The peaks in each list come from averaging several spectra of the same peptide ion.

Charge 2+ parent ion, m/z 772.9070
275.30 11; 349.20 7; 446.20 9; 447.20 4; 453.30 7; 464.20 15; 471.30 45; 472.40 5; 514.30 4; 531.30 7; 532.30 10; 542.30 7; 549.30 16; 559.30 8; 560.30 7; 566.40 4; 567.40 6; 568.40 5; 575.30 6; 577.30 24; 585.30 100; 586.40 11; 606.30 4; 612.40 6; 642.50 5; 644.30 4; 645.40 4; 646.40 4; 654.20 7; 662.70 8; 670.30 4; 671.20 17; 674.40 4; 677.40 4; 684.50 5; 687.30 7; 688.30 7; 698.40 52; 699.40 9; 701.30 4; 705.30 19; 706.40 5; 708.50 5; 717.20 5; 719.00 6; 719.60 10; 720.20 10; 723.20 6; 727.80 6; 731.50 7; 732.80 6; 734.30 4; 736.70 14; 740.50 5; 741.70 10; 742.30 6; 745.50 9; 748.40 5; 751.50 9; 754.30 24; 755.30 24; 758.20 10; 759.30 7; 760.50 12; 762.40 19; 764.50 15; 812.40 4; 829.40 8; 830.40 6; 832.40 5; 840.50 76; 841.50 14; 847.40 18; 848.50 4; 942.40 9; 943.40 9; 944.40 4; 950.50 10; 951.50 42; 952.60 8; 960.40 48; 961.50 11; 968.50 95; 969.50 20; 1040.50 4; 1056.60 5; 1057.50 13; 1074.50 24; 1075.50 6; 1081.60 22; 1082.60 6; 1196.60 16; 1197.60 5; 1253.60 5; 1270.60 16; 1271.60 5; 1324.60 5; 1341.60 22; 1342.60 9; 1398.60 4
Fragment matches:
  585.30 y6
  968.50 y10
  840.50 y9
  698.40 y7
  960.40 b9
  471.30 y5
  951.50 y10-NH3
  577.30 b5
  1074.50 b10
  1341.60 b13
  1081.60 y11
  969.50 y10+i
  705.30 b6
  847.40 b8
  1196.60 y12
  1270.60 b12
  549.30 a5
  464.20 b4
  841.50 y9+i
  1057.50 b10-NH3
  961.50 b9+i
  586.40 y6+i
  275.30 y3
  950.50 y10-H2O
  942.40 b9-H2O
  446.20 b4-H2O
  699.40 y7+i
  1342.60 b13+i
  952.60 y10-NH3+i
  829.40 b8-H2O
  559.30 b5-H2O
  687.30 b6-H2O
  349.20 b3
  453.30 y5-H2O
  1075.50 b10+i
  567.40 y6-H2O
  1082.60 y11+i
  1271.60 b12+i
  1253.60 b12-NH3
  472.40 y5+i
  1197.60 y12+i
  706.40 b6+i
  848.50 b8+i
  677.40 a6
  1398.60 b14
Plausible peptides:
1. YGQDIQAAINPVAGK (firm)
Elemental formula: C68H109N19O22
Intensity explained: 68%
Bond coverage: 10 of 14
Protein: Oxalate--CoA ligase (pcs60, O74976)

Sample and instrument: Species: Schizosaccharomyces pombe. Fragmentation = CID. Expect fragment mass errors of up to 0.5 m/z.